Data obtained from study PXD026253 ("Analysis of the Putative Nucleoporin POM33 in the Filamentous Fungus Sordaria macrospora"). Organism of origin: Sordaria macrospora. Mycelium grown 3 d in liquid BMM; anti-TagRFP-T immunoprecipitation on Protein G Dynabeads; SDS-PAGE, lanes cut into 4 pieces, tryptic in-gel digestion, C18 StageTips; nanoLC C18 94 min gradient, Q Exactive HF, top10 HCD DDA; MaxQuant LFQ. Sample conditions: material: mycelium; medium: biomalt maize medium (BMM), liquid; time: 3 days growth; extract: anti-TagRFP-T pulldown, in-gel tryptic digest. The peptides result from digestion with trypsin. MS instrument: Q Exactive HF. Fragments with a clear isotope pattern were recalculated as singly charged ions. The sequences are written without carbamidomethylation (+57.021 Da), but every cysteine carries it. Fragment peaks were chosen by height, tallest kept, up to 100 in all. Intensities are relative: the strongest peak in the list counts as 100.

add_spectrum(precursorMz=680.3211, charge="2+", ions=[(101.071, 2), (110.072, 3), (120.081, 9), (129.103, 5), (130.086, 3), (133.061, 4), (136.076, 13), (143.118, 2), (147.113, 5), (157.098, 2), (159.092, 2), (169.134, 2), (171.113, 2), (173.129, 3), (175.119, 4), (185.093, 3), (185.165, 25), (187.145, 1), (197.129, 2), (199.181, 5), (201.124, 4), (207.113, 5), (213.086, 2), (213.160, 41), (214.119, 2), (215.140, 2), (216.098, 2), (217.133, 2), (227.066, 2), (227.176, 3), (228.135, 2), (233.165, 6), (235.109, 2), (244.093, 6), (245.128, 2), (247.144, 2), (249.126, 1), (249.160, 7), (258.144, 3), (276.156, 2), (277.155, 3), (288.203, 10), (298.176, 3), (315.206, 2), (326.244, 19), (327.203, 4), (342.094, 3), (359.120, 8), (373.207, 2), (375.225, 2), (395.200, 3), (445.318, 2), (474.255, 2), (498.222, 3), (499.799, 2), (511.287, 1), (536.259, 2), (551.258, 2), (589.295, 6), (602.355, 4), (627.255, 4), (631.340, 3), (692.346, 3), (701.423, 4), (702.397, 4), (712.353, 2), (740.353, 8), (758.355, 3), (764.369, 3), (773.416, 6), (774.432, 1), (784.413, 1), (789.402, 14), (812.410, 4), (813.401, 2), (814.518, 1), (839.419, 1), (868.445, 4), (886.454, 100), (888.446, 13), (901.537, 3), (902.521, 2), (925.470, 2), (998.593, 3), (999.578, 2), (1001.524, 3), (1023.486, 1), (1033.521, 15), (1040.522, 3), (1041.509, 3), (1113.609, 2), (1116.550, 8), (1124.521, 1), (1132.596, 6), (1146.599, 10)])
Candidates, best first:
  DQDLDALADDIR, strong, 90%
Modified residues: none
Formula: C55H90N16O24
Calculated mass: 1358.6314 Da
Mass error: -2.7 ppm
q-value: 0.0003
Precursor neutral mass: 1358.628 Da
Labelled peaks: {"imm(Q)": 101.071, "y(1)": 175.119, "a(2)": 216.098, "b(2)-17": 227.066, "b(2)": 244.093, "y(2)": 288.203, "b(3)-17": 342.094, "b(3)": 359.120, "y(5)": 589.295, "y(7)": 773.416, "y(8)": 888.446, "y(9)": 1001.524, "y(10)": 1116.550}